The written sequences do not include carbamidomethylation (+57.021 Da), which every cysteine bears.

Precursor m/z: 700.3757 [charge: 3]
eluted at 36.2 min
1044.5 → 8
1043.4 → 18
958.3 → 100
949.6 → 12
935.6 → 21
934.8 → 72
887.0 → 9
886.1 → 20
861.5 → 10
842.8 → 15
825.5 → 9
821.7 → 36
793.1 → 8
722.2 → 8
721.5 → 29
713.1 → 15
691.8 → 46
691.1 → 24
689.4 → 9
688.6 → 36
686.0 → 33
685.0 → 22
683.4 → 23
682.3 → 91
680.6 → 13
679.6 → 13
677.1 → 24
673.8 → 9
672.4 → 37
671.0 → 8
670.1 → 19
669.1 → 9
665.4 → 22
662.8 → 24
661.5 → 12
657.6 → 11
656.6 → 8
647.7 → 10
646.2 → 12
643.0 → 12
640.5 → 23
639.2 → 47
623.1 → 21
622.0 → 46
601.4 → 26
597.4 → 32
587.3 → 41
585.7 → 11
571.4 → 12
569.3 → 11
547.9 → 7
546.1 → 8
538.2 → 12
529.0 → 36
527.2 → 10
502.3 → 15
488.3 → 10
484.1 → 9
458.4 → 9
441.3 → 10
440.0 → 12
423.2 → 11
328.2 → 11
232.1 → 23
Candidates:
1) AIGSESLAKGEPNVSVGRDGR - confident
Chemical formula: C86H147N29O32; Mass error: +13.6 ppm; Measured neutral mass: 2098.105 Da; Order not shown by the fragments: A1-I2, G3-S4, S6-A8, G10-E11, P12-D19, G20-R21
What each peak is: 232.1 -> y_2; 529.0 -> y_10²⁺; 622.0 -> y_12²⁺; 686.0 -> y_13²⁺; 821.7 -> y_16²⁺; 547.9 -> y_16³⁺; 886.1 -> y_17²⁺; 958.3 -> y_19²⁺; 639.2 -> y_19³⁺; 1043.4 -> b_11; 934.8 -> b_19²⁺; 527.2 -> b_6-H2O; 1044.5 -> b_11 iso1

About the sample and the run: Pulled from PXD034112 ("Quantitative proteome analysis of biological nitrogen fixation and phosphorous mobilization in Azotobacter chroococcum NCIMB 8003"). Conditions of this sample: organism: Azotobacter chroococcum; strain: NCIMB 8003; material: cells. Digestion was done with trypsin. Instrument: Orbitrap Fusion; fragmentation: CID. The fragment scans are low resolution (about ±0.5 m/z).